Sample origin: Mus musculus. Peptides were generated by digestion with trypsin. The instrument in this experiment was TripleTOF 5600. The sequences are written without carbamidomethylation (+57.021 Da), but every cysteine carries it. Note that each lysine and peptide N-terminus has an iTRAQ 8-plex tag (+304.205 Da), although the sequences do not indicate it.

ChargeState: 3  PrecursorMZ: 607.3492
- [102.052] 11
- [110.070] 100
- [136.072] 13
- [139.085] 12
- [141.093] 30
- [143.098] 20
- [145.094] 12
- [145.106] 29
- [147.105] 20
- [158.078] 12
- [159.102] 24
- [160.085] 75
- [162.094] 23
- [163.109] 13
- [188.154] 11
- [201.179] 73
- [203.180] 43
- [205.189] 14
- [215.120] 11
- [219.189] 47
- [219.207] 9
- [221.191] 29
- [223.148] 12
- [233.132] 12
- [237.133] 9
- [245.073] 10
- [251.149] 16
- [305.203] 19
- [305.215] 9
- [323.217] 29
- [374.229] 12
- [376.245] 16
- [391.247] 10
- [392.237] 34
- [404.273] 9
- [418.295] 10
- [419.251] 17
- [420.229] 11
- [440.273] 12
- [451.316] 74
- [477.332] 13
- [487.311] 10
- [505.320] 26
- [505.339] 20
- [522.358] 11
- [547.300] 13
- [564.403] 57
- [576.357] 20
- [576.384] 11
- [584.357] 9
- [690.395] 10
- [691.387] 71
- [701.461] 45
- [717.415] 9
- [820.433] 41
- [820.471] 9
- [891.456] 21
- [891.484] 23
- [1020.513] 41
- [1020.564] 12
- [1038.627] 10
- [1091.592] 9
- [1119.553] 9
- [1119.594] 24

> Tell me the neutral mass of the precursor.
From (m/z − 1.00728) × 3 we get 1819.026 Da.

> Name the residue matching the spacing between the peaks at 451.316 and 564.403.
For a gap of 113.087, the match is leucine or isoleucine (L/I), with residue mass 113.084.

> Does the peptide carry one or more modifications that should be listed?
No, there is none to report.

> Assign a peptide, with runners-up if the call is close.
SLADEAEVHLK (firm)

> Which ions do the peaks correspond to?
imm(H) (110.070) | y1 (451.316) | b4 (691.387) | y2 (564.403) | y3 (701.461) | b5 (820.433) | b7 (1020.513) | b1 (392.237) | b2 (505.320) | b8 (1119.594) | b6 (891.484) | b3 (576.357) | a2 (477.332) | b2-H2O (487.311) | a8 (1091.592)

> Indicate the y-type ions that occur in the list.
y1, y2 and y3.

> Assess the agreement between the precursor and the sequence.
From the calculated m/z, 607.3506, an error of -2.4 ppm follows.

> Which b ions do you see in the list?
b1, b2, b3, b4, b5, b6, b7 and b8.

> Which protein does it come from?
Growth arrest-specific protein 7 (Gas7, Q60780), residues 226 to 236.